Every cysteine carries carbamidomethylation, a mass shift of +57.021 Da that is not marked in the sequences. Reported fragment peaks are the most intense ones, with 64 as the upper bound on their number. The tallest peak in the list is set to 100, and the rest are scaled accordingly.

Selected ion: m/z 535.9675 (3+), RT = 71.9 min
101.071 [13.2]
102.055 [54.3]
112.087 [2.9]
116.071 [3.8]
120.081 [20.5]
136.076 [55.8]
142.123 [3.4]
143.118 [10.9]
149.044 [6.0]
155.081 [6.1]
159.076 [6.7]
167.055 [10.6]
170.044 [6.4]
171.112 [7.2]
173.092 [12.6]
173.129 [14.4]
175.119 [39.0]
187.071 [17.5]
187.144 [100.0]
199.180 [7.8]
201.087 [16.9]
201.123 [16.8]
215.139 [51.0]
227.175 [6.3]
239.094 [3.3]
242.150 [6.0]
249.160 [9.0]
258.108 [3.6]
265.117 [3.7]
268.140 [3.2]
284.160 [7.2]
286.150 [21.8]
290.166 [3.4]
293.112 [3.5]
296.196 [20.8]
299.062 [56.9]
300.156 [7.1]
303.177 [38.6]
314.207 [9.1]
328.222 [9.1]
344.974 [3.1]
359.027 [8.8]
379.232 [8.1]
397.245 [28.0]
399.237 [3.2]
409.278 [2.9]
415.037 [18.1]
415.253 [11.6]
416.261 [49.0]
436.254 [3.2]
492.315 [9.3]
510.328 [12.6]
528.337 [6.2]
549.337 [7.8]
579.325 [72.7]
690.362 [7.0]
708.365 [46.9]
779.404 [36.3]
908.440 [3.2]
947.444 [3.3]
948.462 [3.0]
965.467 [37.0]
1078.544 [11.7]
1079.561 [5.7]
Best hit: TLLSILGEAEYIQR (99%)
Mass error: +2.1 ppm
Share of listed intensity explained: 81%
Bonds covered: 12 of 13
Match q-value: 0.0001
Organism: Homo sapiens
Neutral mass: 1604.881 Da
Peak annotations: 101.071 (imm Q) | 102.055 (imm E) | 112.087 (imm R-NH3) | 136.076 (imm Y) | 143.118 (int. LG-CO) | 159.076 (int. GE-CO) | 171.112 (int. LG) | 173.092 (int. EA-CO) | 173.129 (int. LS-CO) | 175.119 (y1+) | 187.071 (int. GE) | 187.144 (a2+) | 199.180 (int. LL-CO) | 201.087 (int. EA) | 201.123 (int. LS) | 215.139 (b2+) | 227.175 (int. LL) | 242.150 (int. IQ) | 258.108 (int. GEA) | 265.117 (int. EY-CO) | 286.150 (y2-NH3+) | 290.166 (y4++) | 293.112 (int. EY) | 296.196 (int. LLS-H2O) | 300.156 (int. LGE) | 303.177 (y2+) | 314.207 (int. LLS) | 328.222 (b3+) | 397.245 (b4-H2O+) | 399.237 (y3-NH3+) | 415.253 (b4+) | 416.261 (y3+) | 510.328 (b5-H2O+) | 528.337 (b5+) | 579.325 (y4+) | 690.362 (y5-H2O+) | 708.365 (y5+) | 779.404 (y6+) | 908.440 (y7+) | 965.467 (y8+) | 1078.544 (y9+)

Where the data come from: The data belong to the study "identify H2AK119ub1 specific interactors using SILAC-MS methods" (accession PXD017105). Source organism: Homo sapiens. The study seeks nuclear proteins that bind specifically to nucleosomes carrying H2A lysine 119 monoubiquitination. Immobilised unmodified H2A or H2AK119ub1 mononucleosomes were incubated with SILAC light or heavy 293T nuclear extracts, and the pull-downs were combined and analysed in forward and label-swapped reverse experiments, each in duplicate. Experimental condition: strain: HEK293T; material: nuclear extract pull-down; extract: mononucleosome pull-down, in-gel digest; bait: H2AK119ub1 mononucleosome and unmodified H2A mononucleosome mixed. The peptides come from proteins digested with trypsin. Spectra were recorded on Q Exactive using HCD fragmentation.